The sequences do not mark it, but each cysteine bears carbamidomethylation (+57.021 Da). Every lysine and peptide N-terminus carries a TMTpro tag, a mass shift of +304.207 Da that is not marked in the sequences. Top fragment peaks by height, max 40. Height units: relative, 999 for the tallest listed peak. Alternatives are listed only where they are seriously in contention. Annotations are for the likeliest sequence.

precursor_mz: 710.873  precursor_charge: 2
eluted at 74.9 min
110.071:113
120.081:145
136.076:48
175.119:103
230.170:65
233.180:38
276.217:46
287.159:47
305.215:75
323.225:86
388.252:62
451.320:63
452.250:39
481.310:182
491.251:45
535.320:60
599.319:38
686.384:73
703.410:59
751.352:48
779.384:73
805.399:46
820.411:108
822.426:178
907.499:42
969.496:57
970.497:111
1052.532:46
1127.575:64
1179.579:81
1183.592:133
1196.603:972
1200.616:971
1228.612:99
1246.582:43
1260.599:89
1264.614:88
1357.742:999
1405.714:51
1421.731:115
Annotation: 120.081 = imm(F), 175.119 = y1, 305.215 = intact tag, 452.250 = b1, 535.320 = b2-64, 599.319 = b2, 703.410 = b4-64, 805.399 = y8-17, 822.426 = y8, 907.499 = b6-64, 969.496 = y9, 1228.612 = b9-18
Best match: M[+15.9949]FPAFGFGAR, probable
Modified residues: oxidation on M1
Molecular formula: C61[13C]7H98N14[15N]2O15S
Calculated mass: 1419.7294 Da
Bonds covered: 3 of 9
Precursor neutral mass: 1419.731 Da

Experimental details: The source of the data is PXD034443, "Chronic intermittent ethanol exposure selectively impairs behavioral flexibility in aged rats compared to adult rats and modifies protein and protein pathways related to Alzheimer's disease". Sample origin: Rattus norvegicus. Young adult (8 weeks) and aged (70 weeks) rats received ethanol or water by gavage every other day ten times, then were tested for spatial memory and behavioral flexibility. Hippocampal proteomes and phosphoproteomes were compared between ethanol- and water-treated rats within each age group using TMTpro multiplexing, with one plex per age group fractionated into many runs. Sample conditions: material: hippocampus; time: aged (70 weeks old at start); tmt mix: ethanol gavage and water gavage rats; fraction: 18. The digesting enzyme was trypsin. The peptides were measured on Q Exactive HF.